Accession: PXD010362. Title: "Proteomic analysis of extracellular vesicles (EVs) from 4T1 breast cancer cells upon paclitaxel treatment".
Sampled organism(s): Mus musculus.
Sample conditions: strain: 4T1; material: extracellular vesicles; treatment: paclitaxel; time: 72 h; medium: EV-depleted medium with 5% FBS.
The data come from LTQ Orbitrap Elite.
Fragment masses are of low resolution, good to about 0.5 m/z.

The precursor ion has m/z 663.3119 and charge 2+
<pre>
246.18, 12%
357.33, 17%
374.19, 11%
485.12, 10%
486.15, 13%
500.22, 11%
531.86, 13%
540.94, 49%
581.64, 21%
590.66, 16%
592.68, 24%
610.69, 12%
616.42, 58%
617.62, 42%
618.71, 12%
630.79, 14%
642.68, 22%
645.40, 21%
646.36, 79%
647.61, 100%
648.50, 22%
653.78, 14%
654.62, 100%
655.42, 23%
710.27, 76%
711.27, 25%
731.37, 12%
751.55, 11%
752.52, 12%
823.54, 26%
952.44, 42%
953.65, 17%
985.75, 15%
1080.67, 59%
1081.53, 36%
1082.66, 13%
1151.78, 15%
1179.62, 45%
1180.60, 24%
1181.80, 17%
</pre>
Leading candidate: YC[Carbamidomethyl]RDDIEQVK
Estimated confidence: 99%
Next best: none
Mods: carbamidomethylation on C2
Molecular formula: C55H88N16O20S
Error: +0.8 ppm
Matched intensity: 51%
Cleavages seen: 6 of 9
Order not shown by the fragments: Y1-D4
Matched peaks:
246.18,y2+
357.33,y3-NH3+ or y6-H2O++
374.19,y3+
540.94,b8++
616.42,y5+
654.62,prec-H2O++
710.27,b5+
711.27,b5+ isotope
731.37,y6+
823.54,b6+
952.44,b7+
1080.67,b8+
1081.53,b8+ isotope
1179.62,b9+
1180.60,b9+ isotope